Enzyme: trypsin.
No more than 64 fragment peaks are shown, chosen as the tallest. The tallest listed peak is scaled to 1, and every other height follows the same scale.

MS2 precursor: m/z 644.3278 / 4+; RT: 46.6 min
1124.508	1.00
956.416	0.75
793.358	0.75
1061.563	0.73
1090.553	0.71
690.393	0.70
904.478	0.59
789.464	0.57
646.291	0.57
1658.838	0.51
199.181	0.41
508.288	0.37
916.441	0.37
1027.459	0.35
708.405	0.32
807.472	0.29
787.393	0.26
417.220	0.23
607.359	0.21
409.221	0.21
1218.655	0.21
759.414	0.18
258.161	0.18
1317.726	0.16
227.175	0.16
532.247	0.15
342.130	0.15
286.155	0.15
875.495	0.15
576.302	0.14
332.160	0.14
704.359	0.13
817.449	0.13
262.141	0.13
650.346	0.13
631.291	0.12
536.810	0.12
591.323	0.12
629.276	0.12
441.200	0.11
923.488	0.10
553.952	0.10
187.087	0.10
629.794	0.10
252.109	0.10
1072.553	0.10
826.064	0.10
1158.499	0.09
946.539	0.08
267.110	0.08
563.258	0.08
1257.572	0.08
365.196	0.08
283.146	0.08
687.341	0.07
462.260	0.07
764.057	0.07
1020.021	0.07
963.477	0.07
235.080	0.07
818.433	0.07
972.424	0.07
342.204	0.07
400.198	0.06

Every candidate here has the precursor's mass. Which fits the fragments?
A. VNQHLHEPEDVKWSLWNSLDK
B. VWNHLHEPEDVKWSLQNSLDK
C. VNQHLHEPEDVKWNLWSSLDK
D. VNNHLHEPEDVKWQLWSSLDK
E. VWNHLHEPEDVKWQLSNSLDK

Answer: B
Matched b and y ion counts: 4 for A, 18 for B, 3 for C, 2 for D and 15 for E.

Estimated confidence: strong, 90%
Fragment assignments: 262.14 = y2, 462.26 = y4, 576.30 = y5, 704.36 = y6, 817.45 = y7, 409.22 = y7++, 904.48 = y8, 1090.55 = y9, 1218.66 = y10, 1317.73 = y11, 1658.84 = y14, 286.16 = b2, 400.20 = b3, 650.35 = b5, 787.39 = b6, 916.44 = b7, 1257.57 = b10, 629.28 = b10++, 687.34 = y6-NH3, 1072.55 = y9-H2O, 1124.51 = b9-H2O, 563.26 = b9-NH3++, 258.16 = a2, 342.13 = internal-PED, 365.20 = internal-NHL, 441.20 = internal-PEDV
Looks chimeric with: VTHAVVTVPAYFNDNQR/3 at m/z 644.33, with 417.22 = y3, 508.29 = b5, 532.25 = y4, 607.36 = b6, 646.29 = y5, 708.41 = b7, 793.36 = y6, 807.47 = b8, 1027.46 = y8